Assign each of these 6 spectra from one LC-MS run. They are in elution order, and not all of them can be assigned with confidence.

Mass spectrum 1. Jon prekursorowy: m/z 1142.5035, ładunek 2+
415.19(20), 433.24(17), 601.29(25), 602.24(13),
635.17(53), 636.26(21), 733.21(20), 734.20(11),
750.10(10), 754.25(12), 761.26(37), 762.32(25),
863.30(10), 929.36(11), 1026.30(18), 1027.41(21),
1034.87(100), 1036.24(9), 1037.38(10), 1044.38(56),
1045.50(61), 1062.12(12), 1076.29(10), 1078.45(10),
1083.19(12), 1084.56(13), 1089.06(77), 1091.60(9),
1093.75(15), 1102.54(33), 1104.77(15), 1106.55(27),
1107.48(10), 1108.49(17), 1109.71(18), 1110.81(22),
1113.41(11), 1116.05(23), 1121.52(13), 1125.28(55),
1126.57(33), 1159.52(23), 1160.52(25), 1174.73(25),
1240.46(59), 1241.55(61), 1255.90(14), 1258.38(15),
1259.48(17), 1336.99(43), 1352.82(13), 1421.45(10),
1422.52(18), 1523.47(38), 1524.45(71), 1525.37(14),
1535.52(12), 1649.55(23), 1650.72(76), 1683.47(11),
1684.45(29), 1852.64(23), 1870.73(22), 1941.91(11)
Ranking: {"[TMT6plex]-NAWC[Carbamidomethyl]PADDVYLDSDEER": 0.99}
Peak labels: 415.19 [b2] | 433.24 [y3] | 601.29 [b3] | 602.24 [b3 isotope] | 635.17 [y5] | 636.26 [y5 isotope] | 733.21 [y6-NH3 or a4] | 750.10 [y6] | 761.26 [b4] | 863.30 [y7] | 929.36 [b6] | 1026.30 [y8 or b7-H2O] | 1027.41 [b7-NH3] | 1044.38 [b7] | 1125.28 [y9] | 1159.52 [b8] | 1240.46 [y10] | 1258.38 [b9] | 1421.45 [b10] | 1523.47 [y13] | 1649.55 [b12] | 1683.47 [y14] | 1852.64 [y15-NH3]

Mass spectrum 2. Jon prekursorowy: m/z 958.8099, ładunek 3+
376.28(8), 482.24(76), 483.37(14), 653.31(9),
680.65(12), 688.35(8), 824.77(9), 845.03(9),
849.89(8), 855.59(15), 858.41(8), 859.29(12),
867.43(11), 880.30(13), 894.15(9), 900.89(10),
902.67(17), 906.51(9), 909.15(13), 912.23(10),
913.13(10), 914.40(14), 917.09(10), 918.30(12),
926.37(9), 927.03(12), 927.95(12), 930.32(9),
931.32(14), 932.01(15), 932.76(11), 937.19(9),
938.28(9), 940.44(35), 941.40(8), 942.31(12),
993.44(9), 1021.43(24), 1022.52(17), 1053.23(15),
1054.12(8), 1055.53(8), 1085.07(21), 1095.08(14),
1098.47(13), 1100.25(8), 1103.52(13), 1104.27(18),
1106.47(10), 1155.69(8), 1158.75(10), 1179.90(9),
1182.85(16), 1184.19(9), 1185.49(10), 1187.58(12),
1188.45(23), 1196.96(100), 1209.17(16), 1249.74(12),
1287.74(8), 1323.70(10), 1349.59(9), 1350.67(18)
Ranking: {"[TMT6plex]-VFLTDTDPSGSLNAQGEDEWPPLR picked at isotope +1": 0.90}
Peak labels: 482.24 [y4] | 483.37 [y4 isotope] | 906.51 [b6] | 912.23 [y7] | 917.09 [b16^2] | 927.03 [y17^2] | 1021.43 [b7] | 1022.52 [b7 isotope] | 1098.47 [y9] | 1103.52 [b19^2] | 1187.58 [b9-H2O or b20-H2O^2] | 1196.96 [b20^2] | 1349.59 [b11]

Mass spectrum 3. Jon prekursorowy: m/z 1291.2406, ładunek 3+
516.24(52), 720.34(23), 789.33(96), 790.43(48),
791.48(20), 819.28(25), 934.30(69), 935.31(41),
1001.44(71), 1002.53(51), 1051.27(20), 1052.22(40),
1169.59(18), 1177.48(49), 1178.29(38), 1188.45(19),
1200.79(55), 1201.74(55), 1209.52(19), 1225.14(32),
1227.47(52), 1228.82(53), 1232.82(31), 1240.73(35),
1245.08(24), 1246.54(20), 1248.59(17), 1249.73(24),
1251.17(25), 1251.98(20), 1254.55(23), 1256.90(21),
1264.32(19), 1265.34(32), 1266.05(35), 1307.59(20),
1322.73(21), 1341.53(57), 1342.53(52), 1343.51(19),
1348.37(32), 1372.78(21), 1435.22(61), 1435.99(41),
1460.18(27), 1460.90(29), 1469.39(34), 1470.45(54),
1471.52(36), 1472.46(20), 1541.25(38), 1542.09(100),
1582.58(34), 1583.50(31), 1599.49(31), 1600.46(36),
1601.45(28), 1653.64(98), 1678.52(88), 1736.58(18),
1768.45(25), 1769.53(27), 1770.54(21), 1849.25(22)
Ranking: {"[TMT6plex]-NGDGFVDQDEYIADMFSHEEGGPEPDWVLSER picked at isotope +2": 0.98}
Peak labels: 516.24 [b3] | 720.34 [b5] | 789.33 [y6] | 790.43 [y6 isotope] | 819.28 [b6] | 934.30 [b7] | 935.31 [b7 isotope] | 1001.44 [y8] | 1002.53 [y8 isotope] | 1051.27 [y18^2] | 1177.48 [b9] | 1178.29 [b9 isotope] | 1200.79 [y21^2 or b19^2] | 1209.52 [y10-H2O] | 1227.47 [y10] | 1265.34 [b20^2] | 1341.53 [y12] | 1342.53 [y12 isotope] | 1435.22 [b24^2] | 1469.39 [b11] | 1470.45 [y13] | 1471.52 [y13 isotope] | 1541.25 [b26^2] | 1582.58 [b12] | 1583.50 [b12 isotope] | 1599.49 [y14] | 1600.46 [y14 isotope] | 1653.64 [b13] | 1736.58 [y15]

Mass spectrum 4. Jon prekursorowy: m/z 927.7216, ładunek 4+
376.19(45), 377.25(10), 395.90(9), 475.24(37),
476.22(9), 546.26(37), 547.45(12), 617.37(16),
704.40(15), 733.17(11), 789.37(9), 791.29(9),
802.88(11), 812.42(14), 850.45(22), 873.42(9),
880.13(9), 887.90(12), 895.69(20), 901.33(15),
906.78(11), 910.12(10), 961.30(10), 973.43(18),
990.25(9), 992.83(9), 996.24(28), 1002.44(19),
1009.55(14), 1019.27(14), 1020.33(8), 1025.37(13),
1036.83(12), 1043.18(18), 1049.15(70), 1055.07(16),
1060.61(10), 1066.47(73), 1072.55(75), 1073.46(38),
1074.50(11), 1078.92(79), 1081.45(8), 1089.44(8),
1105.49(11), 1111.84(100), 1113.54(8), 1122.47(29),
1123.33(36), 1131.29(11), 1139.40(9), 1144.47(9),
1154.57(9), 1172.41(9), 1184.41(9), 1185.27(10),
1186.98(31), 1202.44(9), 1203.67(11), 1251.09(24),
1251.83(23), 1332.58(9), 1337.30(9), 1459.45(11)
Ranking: {"[TMT6plex]-LQPDELFPYGQSLGDQLLQEGDDESSAAVK[TMT6plex]": 0.90}
Peak labels: 376.19 [y1] | 377.25 [y1 isotope] | 475.24 [y2] | 476.22 [y2 isotope] | 546.26 [y3] | 547.45 [y3 isotope] | 617.37 [y4] | 704.40 [y5] | 789.37 [y13^2] | 791.29 [y6] | 812.42 [b5] | 910.12 [y15^2] | 996.24 [y17^2] | 1009.55 [b16^2] | 1066.47 [b17^2] | 1072.55 [b7] | 1073.46 [b7 isotope] | 1113.54 [b18-H2O^2] | 1122.47 [b18^2] | 1186.98 [b19^2] | 1251.09 [b20^2] | 1332.58 [b9] | 1337.30 [b22^2] | 1459.45 [b24^2]

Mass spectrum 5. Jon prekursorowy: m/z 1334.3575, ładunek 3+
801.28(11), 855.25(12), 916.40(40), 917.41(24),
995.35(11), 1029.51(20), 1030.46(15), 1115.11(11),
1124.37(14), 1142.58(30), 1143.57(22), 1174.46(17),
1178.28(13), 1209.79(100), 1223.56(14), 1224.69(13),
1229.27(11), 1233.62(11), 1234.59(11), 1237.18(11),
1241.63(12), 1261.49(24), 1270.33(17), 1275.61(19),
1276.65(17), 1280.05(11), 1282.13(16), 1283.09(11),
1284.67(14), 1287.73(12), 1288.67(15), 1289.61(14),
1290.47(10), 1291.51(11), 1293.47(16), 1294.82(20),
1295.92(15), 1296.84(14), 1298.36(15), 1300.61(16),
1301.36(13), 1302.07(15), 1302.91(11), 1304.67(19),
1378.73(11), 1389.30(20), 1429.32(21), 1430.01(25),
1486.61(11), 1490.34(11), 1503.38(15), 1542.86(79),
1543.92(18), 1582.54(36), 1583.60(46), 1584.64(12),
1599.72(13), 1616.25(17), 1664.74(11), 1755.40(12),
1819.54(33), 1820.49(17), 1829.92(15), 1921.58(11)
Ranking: {"[TMT6plex]-LSELEDLLPSRPEVPN[Deamidated]IIGDTEEVELQEFDSTR picked at isotope +1": 0.80, "something else": 0.20}
Peak labels: 801.28 [b5] | 855.25 [b13^2] | 916.40 [b6] | 917.41 [b6 isotope] | 995.35 [y8] | 1029.51 [b7] | 1030.46 [b7 isotope] | 1124.37 [y9] | 1142.58 [b8] | 1143.57 [b8 isotope] | 1209.79 [b20^2] | 1223.56 [y10] | 1224.69 [y10 isotope] | 1389.30 [b23^2] | 1486.61 [y26^2] | 1503.38 [b25^2] | 1542.86 [y27^2] | 1582.54 [y13] | 1664.74 [y29^2] | 1819.54 [b30^2]

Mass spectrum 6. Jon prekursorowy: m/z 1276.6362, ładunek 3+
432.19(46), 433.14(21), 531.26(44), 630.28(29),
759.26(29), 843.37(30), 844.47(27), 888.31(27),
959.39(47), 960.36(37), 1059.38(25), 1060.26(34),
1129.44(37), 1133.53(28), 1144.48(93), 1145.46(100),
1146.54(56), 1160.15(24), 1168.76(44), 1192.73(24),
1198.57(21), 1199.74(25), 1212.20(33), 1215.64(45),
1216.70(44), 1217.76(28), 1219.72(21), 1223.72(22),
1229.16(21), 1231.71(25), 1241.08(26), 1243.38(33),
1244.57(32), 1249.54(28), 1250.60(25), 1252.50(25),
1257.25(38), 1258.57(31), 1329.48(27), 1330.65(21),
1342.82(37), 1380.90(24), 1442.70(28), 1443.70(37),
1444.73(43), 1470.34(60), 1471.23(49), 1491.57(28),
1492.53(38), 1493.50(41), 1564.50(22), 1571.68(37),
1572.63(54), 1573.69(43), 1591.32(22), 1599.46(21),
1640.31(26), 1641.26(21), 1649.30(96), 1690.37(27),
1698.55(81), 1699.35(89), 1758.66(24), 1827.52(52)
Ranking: {"[TMT6plex]-ASGATILSTLAN[Deamidated]LEGEETFEASM[Oxidation]LGQAEEVVQER picked at isotope +1": 0.65, "[TMT6plex]-ASGATILSTLANLEGEETFEASM[Oxidation]LGQAEEVVQER picked at isotope +2": 0.20, "something else": 0.15}
Peak labels, assuming the first: 432.19 [y3] | 531.26 [y4] | 630.28 [y5] | 759.26 [y6] | 843.37 [b7] | 888.31 [y7] | 959.39 [y8] | 960.36 [y8 isotope] | 1059.38 [b19-H2O^2] | 1133.53 [b20^2] | 1144.48 [y10] | 1168.76 [b21^2] | 1192.73 [y21^2] | 1198.57 [b11-NH3] | 1212.20 [b22^2] | 1215.64 [b11] | 1249.54 [y22^2] | 1443.70 [b13] | 1470.34 [b27^2] | 1491.57 [y13] | 1492.53 [y27^2] | 1599.46 [b29^2] | 1649.30 [b30^2] | 1698.55 [b31^2]

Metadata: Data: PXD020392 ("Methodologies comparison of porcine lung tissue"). This one is from Sus scrofa domesticus. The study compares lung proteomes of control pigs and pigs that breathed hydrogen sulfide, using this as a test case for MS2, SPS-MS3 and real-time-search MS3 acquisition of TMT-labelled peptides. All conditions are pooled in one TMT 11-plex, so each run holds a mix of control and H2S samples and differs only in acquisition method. The sample: material: lung tissue; tmt mix: control and hydrogen sulfide inhalation lung samples; fraction: fraction 4. Cleaved with trypsin. The peptide ions were fragmented by CID; the mass spectrometer was Orbitrap Fusion Lumos. MS2 resolution: low (0.5 m/z tolerance).